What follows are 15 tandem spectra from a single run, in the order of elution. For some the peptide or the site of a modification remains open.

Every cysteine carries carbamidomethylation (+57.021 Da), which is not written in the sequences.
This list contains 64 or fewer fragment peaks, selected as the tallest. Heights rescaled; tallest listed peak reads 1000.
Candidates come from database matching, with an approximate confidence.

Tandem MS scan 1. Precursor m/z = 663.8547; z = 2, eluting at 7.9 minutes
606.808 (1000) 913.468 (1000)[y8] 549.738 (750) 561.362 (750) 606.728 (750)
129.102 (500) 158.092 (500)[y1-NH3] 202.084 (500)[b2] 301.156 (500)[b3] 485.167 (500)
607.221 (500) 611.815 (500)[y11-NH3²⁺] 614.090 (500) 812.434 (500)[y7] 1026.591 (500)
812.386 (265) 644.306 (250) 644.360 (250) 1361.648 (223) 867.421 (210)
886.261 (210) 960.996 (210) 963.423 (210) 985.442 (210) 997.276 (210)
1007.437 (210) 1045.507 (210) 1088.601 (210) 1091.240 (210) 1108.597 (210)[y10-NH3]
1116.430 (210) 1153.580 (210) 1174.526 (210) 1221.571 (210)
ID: SNVITEEKPGPR (90%)
Formula: C56H95N17O20; Calculated mass: 1325.6939 Da; Mass error: +0.7 ppm; Share of listed intensity explained: 28%; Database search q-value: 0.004

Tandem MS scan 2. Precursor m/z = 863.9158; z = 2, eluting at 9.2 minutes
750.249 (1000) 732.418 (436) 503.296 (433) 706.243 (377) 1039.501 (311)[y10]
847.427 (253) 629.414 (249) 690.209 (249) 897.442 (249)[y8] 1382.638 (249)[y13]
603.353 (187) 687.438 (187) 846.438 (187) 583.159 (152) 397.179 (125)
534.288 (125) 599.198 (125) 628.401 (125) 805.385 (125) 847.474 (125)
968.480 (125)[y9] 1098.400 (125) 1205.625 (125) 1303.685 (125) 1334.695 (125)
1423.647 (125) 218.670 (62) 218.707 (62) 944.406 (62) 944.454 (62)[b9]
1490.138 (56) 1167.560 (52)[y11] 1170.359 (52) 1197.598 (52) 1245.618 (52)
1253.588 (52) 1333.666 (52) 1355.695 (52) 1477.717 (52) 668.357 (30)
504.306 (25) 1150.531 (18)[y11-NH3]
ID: SKESQQAANSYLDSAK (90%)
Formula: C71H115N21O29; Calculated mass: 1725.8170 Da; Mass error: +0.1 ppm; Share of listed intensity explained: 16%; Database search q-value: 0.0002

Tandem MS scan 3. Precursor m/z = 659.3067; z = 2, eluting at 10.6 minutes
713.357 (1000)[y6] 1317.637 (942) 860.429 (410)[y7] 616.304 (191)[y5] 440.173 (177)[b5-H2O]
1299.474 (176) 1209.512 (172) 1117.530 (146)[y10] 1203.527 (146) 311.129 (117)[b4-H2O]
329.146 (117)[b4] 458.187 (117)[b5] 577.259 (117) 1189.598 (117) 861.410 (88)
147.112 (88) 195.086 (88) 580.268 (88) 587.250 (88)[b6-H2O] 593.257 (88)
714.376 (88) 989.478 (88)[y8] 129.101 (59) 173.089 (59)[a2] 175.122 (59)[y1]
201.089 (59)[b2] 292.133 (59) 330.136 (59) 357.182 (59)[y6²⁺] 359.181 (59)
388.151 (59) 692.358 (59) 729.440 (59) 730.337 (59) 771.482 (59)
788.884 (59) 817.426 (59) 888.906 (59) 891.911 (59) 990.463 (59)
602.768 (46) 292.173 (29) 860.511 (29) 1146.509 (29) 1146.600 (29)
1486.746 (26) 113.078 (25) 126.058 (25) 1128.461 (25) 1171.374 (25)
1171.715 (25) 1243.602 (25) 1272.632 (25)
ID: EAGAEFPPETNR (99%)
Formula: C56H84N16O21; Calculated mass: 1316.5997 Da; Mass error: -0.6 ppm; Share of listed intensity explained: 44%; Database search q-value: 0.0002

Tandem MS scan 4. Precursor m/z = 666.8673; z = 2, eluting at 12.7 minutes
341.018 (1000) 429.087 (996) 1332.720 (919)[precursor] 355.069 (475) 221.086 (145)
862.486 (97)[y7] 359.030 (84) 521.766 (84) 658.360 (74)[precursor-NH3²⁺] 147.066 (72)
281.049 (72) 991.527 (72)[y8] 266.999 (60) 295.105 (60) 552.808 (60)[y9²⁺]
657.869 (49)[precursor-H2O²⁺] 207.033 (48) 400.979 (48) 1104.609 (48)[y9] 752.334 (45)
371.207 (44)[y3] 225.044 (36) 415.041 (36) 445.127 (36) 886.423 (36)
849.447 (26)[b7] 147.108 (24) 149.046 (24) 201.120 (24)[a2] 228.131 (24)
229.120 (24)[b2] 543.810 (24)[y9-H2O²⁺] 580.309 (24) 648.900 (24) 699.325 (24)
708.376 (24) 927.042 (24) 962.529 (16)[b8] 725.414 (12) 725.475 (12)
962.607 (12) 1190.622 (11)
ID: DIIEHQIISHK (90%)
Formula: C59H97N17O18; Calculated mass: 1331.7197 Da; Mass error: +0.2 ppm; Share of listed intensity explained: 29%; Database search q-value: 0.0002

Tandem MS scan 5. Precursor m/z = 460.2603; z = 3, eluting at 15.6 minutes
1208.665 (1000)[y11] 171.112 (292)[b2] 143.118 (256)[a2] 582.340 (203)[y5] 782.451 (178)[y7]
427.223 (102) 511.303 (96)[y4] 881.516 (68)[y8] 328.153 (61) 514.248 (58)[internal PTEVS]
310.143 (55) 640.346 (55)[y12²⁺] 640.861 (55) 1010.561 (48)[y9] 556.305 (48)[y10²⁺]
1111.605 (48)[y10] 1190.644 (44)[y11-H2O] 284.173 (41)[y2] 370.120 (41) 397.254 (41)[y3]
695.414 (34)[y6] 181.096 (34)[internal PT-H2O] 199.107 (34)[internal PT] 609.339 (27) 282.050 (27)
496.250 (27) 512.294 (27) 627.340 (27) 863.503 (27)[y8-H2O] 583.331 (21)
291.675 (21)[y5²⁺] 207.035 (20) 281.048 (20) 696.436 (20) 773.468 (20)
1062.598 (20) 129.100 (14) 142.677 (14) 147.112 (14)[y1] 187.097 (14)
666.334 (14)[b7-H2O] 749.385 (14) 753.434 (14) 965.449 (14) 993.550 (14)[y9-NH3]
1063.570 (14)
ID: VAPTEVSIANLHK (99%)
Formula: C61H103N17O19; Calculated mass: 1377.7616 Da; Mass error: -1.8 ppm; Share of listed intensity explained: 80%; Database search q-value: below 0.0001

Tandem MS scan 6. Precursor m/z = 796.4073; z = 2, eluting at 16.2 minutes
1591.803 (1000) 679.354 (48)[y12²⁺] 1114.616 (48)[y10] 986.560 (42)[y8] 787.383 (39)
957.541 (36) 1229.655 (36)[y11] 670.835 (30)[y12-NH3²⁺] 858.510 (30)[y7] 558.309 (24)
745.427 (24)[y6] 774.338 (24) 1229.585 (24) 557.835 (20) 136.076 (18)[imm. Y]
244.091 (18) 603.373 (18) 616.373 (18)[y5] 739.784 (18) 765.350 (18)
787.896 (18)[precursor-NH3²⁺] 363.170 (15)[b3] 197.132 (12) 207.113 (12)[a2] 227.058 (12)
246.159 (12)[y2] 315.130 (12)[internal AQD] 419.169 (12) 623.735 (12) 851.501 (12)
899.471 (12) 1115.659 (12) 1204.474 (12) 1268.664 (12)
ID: YAQDGAQIEKELAR (99%)
Formula: C68H110N20O24; Calculated mass: 1590.8002 Da; Mass error: -0.1 ppm; Share of listed intensity explained: 21%; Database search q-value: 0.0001

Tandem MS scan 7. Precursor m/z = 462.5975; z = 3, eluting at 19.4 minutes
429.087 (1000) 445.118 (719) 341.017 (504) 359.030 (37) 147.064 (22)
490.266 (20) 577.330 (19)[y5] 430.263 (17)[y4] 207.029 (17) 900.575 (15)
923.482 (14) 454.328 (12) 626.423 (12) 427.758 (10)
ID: DNAGKPIIFPSVK (60%) or anything else (40%)

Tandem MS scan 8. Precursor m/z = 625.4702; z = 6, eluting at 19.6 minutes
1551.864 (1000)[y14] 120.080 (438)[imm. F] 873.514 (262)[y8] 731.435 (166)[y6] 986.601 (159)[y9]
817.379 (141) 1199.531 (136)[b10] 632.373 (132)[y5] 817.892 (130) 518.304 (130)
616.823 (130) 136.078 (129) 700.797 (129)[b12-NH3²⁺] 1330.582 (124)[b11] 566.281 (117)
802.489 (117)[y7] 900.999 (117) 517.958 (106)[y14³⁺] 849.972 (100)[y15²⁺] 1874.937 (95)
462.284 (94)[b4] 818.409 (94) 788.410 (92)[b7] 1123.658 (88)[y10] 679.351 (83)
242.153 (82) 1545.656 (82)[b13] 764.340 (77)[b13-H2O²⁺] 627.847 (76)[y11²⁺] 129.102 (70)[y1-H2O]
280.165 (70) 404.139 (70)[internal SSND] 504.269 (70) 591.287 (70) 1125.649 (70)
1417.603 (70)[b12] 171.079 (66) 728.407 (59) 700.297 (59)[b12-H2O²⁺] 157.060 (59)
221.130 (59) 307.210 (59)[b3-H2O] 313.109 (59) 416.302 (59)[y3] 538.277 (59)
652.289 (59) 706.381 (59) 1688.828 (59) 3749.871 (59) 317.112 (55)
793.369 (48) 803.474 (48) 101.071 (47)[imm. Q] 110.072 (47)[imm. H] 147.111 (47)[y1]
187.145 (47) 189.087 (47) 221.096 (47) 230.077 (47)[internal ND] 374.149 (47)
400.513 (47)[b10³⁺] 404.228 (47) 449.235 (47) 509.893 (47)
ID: KPVHPNDHCNMSQSSNDTFPTVMHIAAVSEIRK (99%)
Formula: C158H251N49O51S3; Calculated mass: 3746.7716 Da; Mass error: +1.6 ppm; Share of listed intensity explained: 61%; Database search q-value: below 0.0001

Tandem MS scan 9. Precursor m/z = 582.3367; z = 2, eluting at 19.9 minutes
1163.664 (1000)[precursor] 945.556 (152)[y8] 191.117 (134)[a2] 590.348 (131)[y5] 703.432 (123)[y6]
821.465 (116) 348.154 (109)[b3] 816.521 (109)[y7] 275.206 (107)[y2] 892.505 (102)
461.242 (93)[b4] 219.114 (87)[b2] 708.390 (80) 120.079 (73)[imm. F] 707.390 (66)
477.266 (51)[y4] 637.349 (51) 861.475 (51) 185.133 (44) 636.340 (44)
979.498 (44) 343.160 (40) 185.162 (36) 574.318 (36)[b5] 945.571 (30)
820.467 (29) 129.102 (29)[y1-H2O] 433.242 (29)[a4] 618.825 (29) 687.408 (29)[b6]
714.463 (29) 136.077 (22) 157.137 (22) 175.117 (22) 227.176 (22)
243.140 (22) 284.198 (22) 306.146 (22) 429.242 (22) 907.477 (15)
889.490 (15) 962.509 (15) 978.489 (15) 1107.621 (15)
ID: AFELILSDKK (99%)
Formula: C54H90N12O16; Calculated mass: 1162.6598 Da; Mass error: -0.8 ppm; Share of listed intensity explained: 69%; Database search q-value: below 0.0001

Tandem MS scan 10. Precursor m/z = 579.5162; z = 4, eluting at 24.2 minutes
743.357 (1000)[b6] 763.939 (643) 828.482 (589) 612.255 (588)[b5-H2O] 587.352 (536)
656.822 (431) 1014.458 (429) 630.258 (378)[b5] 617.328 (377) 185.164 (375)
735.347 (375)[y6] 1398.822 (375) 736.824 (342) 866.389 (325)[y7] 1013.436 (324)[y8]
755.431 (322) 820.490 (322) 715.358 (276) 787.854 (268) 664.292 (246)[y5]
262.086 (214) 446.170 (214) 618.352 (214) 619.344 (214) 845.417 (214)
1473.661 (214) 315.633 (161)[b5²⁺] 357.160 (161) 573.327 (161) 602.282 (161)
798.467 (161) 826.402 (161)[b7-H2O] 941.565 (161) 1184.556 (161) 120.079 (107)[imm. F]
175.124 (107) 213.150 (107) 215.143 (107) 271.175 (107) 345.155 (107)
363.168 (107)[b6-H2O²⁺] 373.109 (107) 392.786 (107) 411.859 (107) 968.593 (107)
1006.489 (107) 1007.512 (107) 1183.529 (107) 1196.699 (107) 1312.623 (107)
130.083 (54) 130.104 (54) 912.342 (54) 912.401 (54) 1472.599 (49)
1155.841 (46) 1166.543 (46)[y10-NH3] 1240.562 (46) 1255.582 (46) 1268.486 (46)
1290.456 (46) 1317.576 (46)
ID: RECPSITCGAGIFMADMKDR (90%)
Formula: C94H155N29O31S4; Calculated mass: 2314.0327 Da; Mass error: +1.3 ppm; Share of listed intensity explained: 29%; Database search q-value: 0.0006

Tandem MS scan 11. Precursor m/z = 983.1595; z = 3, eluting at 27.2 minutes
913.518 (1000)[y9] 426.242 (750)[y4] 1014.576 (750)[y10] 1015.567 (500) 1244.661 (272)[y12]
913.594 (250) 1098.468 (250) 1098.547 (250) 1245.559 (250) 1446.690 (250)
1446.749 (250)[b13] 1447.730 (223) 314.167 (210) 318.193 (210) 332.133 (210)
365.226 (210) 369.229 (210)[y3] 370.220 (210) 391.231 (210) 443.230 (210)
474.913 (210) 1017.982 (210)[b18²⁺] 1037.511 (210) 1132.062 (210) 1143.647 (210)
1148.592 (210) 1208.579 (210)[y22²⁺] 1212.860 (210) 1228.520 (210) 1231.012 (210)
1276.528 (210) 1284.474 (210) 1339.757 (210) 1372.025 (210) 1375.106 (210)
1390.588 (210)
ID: FAVDVLRPMGCTVEQTETSTTVVGPPR (90%)
Formula: C126H207N35O42S2; Calculated mass: 2946.4579 Da; Mass error: -0.4 ppm; Share of listed intensity explained: 36%; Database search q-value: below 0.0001

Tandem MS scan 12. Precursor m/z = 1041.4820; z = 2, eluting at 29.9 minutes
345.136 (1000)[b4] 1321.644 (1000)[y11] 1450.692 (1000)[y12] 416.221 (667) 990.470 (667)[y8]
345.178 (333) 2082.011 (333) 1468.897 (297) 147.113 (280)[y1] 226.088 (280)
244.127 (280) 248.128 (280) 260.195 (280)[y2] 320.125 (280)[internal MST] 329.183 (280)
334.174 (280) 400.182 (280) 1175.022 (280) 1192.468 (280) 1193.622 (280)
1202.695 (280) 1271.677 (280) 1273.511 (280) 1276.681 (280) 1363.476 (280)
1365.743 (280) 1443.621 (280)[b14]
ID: AASDVSTESLMSTYYDTLK (90%)
Formula: C89H140N20O35S; Calculated mass: 2080.9511 Da; Mass error: -0.8 ppm; Share of listed intensity explained: 45%; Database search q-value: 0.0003

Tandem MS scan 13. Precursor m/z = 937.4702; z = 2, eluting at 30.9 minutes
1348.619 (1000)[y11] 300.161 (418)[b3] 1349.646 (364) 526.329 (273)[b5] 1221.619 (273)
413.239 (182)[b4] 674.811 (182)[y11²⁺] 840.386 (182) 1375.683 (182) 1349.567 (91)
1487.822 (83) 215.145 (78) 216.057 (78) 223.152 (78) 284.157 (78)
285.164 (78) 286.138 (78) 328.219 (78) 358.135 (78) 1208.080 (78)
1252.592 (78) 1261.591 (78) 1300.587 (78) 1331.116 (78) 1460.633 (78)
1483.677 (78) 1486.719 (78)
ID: VAELIPGTEEWPTFER (60%) or anything else (40%)

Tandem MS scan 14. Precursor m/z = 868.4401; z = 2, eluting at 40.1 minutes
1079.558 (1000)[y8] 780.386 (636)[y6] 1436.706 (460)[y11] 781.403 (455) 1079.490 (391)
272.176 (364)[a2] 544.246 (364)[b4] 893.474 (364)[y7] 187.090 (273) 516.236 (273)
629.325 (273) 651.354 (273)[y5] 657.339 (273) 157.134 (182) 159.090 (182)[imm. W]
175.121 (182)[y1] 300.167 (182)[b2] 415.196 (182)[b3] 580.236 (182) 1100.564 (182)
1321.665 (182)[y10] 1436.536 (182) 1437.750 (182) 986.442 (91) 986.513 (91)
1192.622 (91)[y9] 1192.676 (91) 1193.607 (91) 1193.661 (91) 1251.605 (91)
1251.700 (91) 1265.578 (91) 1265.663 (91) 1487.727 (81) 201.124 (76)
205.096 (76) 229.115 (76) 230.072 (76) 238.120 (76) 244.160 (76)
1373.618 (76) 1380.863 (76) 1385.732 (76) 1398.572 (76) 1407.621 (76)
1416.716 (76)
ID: LWDEIWLESEFIR (99%)
Formula: C83H118N18O23; Calculated mass: 1734.8617 Da; Mass error: +2.3 ppm; Share of listed intensity explained: 49%; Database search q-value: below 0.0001

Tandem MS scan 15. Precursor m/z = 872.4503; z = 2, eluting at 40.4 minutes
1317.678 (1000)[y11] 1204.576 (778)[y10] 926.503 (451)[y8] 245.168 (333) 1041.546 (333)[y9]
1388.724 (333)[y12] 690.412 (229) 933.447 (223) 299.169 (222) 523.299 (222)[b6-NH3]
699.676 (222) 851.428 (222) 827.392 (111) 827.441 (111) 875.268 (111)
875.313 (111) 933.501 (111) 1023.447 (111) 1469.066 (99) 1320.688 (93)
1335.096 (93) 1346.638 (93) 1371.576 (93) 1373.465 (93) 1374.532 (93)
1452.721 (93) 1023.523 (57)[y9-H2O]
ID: AVGQALYDALYDGLFK (90%)
Formula: C82H122N18O24; Calculated mass: 1742.8879 Da; Mass error: -1.1 ppm; Share of listed intensity explained: 53%; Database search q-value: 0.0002

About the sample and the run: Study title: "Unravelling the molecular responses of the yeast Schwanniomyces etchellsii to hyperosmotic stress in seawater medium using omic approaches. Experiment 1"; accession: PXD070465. Recorded for this sample: organism: Schwanniomyces etchellsii; strain: CECT 11406; material: yeast cells. Digestion protease: trypsin. The instrument was TripleTOF 6600+.